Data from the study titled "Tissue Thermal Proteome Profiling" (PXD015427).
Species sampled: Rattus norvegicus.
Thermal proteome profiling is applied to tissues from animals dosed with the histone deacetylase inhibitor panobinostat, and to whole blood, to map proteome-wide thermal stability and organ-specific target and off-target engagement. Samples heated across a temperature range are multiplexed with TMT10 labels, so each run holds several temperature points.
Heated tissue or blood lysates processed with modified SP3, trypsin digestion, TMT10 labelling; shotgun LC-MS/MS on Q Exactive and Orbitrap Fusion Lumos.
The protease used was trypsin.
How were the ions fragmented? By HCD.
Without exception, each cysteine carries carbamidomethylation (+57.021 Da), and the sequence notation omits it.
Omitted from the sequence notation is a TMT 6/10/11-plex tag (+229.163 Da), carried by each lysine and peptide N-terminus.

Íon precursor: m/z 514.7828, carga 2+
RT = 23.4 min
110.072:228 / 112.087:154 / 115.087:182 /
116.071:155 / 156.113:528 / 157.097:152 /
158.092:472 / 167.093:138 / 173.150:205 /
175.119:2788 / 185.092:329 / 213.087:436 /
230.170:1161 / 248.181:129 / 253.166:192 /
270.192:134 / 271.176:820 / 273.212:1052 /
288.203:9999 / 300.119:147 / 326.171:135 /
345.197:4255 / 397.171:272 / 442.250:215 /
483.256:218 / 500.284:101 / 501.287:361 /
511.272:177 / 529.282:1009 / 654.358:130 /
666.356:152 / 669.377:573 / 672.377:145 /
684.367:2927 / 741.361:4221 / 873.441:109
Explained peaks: 175.119 (y1 +R), 288.203 (y2 +I), 500.284 (y4 +PD), 684.367 (y6 +PS), 345.197 (b1 +D), 442.250 (b2 +P), 529.282 (b3 +S), 741.361 (b5 +PD), 158.092 (y1-NH3), 270.192 (y2-H2O), 271.176 (y2-NH3), 483.256 (y4-NH3), 666.356 (y6-H2O), 511.272 (b3-H2O), 501.287 (a3), 157.097 (int PS-CO), 185.092 (int PS), 213.087 (int PD), 300.119 (int SPD), 326.171 (int PDI), 397.171 (int PSPD), 112.087 (imm(R-NH3)), 230.170 (tag ion)
Leading candidate: DPSPDIR - 0.99
Modifications: only the fixed ones; Elemental formula: C41[13C]4H74N11[15N]O15; Calculated mass: 1027.5501 Da; Cleavages seen: 5 of 6; Neutral mass: 1027.551 Da; Residues the ladder does not order: P4-D5